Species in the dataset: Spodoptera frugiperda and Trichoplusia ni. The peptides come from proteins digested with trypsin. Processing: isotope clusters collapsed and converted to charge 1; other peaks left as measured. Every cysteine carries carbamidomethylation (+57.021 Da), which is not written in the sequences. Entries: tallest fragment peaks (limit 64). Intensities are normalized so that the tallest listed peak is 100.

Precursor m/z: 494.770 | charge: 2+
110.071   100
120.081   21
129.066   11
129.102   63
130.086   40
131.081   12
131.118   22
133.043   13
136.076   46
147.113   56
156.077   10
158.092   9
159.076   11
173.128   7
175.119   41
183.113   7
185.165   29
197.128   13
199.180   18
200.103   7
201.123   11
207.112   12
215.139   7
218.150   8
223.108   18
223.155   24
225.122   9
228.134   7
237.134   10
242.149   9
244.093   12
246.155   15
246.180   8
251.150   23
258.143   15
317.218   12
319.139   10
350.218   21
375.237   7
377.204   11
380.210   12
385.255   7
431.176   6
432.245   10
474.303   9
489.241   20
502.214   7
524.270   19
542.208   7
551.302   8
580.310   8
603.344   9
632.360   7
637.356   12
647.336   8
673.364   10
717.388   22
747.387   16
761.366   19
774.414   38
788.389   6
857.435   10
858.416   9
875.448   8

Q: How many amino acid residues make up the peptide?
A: A total of 9 residues.

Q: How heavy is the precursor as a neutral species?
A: 987.525 Da, found by subtracting 1.00728 from the m/z and multiplying the difference by 2.

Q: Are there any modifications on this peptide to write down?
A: None to report.

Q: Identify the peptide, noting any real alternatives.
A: {"IQDSLDAVK": "firm, 99%"}

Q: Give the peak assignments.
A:
129.102 → y1-H2O
130.086 → y1-NH3
147.113 → y1
225.122 → b2-NH3
242.149 → b2
246.180 → y2
317.218 → y3
432.245 → y4
632.360 → y6
747.387 → y7
857.435 → y8-H2O
858.416 → y8-NH3
875.448 → y8

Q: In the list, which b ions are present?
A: b2.

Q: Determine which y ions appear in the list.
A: y1, y2, y3, y4, y6, y7 and y8.

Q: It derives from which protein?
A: Uncharacterized protein CG7065 isoform X1 (LOC118262423, A0A9R0CUE5, Spodoptera frugiperda), residues 152 to 160.

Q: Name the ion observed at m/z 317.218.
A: Peak m/z 317.218 -> y3: the last 3 residues (AVK), charge 1+.